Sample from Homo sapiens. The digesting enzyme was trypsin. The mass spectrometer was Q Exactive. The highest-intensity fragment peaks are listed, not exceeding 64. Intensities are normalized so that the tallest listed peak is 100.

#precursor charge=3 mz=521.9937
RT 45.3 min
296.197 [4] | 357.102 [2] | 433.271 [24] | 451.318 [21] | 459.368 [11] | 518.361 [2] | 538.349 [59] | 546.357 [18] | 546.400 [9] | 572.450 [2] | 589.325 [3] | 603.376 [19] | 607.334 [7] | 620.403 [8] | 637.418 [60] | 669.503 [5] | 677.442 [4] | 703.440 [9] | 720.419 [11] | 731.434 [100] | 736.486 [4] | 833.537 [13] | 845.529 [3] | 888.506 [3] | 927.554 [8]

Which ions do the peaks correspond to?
{"451.318": "y1", "538.349": "y2", "637.418": "y3", "736.486": "y4", "833.537": "y5", "433.271": "b1", "546.357": "b2", "603.376": "b3", "731.434": "b4", "927.554": "b6", "518.361": "a2", "703.440": "a4", "296.197": "internal PVV"}

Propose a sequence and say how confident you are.
(+304.21)-QLGQPVVSK(+304.21), 99%